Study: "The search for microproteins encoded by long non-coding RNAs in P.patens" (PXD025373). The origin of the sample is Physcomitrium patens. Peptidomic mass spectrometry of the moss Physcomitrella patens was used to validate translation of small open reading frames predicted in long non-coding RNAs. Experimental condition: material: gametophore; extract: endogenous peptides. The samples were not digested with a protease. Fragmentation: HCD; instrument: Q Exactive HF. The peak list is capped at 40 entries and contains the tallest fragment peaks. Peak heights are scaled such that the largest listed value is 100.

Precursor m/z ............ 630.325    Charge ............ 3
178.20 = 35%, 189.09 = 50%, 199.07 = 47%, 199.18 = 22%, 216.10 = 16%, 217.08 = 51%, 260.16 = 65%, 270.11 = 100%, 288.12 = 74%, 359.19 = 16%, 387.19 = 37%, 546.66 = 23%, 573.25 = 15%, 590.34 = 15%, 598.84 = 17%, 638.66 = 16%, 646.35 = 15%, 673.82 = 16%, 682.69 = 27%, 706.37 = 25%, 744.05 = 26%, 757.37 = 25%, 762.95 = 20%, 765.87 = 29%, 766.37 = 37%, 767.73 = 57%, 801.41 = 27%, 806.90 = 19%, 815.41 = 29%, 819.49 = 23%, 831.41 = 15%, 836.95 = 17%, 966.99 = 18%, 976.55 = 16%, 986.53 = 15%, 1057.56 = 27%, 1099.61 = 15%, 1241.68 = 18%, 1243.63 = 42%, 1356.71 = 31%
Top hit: DTAVDAATKAKDTAGNVLQ (high, 90%)
Mods: none; Share of listed intensity explained: 52%; Bond coverage: 6 of 18; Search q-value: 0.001; Order not fixed by the main ion series: D1-T2, D5-A6, A7-N16, L18-Q19
Annotation: a2 at 189.09 | b2-H2O at 199.07 | b2 at 217.08 | y2 at 260.16 | b3-H2O at 270.11 | b3 at 288.12 | a4 at 359.19 | b4 at 387.19 | b6 at 573.25 | b16-NH3 2+ at 757.37 | b16 2+ at 765.87 | b16 2+ M+1 at 766.37 | b17-NH3 2+ at 806.90 | b17 2+ at 815.41 | y17 2+ at 836.95